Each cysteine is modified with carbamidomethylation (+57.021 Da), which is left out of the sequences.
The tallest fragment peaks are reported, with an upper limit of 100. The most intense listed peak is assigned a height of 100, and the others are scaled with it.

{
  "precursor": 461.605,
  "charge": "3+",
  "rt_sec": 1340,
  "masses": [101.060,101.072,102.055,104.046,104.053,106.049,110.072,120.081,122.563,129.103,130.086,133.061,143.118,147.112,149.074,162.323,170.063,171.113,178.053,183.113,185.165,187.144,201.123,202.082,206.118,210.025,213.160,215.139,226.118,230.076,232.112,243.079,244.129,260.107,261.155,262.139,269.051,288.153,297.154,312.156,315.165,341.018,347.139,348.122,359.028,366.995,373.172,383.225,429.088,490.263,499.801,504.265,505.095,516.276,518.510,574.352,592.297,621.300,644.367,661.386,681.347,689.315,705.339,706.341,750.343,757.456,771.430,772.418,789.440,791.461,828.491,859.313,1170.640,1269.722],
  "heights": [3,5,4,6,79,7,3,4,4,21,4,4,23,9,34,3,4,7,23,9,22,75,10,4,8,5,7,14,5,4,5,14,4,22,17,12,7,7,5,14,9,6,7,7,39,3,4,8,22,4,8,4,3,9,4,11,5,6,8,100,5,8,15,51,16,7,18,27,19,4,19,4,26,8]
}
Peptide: IVGDGIAIKPTGNK
ID confidence: 90%
Alternative assignments: none
PTMs: none; Matched intensity: 17%; Stretches of unproven order: G3-D4, G5-I6, P10-G12
Peak assignments: 147.112 y1, 261.155 y2, 516.276 y5, 644.367 y6, 757.456 y7, 828.491 y8, 499.801 y10^2, 1170.640 y12, 1269.722 y13, 213.160 b2, 129.103 y1-18, 130.086 y1-17, 244.129 y2-17, 185.165 a2

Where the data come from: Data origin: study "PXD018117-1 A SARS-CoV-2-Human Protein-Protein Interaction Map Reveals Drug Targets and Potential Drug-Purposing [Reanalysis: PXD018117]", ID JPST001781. Affinity-purification mass spectrometry was used to map physical interactions between 26 SARS-CoV-2 proteins, used as baits, and human host proteins in cultured human cells, to find druggable host factors. The digesting enzyme was trypsin. What were the spectra measured on? Q Exactive Plus.